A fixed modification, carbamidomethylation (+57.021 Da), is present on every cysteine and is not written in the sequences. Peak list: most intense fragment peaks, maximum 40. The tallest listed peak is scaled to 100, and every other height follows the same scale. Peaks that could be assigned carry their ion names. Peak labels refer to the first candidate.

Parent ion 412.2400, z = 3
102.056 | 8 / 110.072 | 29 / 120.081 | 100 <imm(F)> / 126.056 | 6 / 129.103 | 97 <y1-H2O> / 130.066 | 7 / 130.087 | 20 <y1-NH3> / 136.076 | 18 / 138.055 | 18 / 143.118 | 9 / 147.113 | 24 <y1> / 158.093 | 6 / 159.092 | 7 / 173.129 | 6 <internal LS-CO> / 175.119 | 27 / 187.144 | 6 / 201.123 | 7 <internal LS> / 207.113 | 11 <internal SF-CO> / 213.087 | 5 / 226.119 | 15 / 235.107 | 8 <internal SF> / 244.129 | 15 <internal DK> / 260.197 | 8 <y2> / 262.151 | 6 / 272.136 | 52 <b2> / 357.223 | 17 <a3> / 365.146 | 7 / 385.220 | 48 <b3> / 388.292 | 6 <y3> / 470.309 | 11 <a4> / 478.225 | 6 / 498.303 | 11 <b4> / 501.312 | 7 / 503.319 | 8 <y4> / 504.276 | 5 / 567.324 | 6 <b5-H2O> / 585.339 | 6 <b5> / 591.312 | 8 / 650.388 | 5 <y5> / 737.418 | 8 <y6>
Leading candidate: RDILSFDKIK (good)
Formula: C56H95N15O16; Precursor mass error: -8.0 ppm; Bond coverage: 8 of 9; Source protein: Scaffold attachment factor B2 (SAFB2, Q14151); Residues: 609-618; Taxon: Homo sapiens; Neutral mass: 1233.698 Da; Stretches of unproven order: R1-D2

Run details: This sample is of Homo sapiens origin. The sample: material: peripheral blood mononuclear cells; treatment: inflammatory stimulation; extract: nuclear proteins; method: Q Exactive LC-MS/MS. Digestion enzyme: trypsin. Method used for fragmentation: HCD.